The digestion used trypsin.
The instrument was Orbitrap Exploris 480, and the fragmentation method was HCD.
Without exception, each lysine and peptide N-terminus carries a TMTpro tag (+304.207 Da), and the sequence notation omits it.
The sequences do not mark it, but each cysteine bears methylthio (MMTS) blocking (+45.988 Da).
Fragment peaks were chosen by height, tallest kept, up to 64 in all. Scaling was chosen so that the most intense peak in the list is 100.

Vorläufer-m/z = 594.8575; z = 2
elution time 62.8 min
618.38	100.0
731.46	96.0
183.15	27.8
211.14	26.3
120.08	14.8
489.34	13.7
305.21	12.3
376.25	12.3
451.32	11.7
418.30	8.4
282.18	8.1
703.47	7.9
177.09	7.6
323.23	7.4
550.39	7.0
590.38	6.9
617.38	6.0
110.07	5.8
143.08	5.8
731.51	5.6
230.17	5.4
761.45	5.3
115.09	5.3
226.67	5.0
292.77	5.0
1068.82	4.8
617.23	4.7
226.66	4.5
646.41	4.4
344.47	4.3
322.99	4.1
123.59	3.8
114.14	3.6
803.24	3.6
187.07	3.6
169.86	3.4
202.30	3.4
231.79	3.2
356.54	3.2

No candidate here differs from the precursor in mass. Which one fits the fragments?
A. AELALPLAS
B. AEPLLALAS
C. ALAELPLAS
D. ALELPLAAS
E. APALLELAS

Option D, ALELPLAAS.

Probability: 0.95
Fragment assignments:
ion	m/z
y2	177.09
b1	376.25
b2	489.34
b3	618.38
b4	731.46
a3	590.38
a4	703.47
internal-AA-CO	115.09
internal-AA	143.08
internal-LP-CO	183.15
internal-LP	211.14
internal-PLA	282.18
intact tag	305.21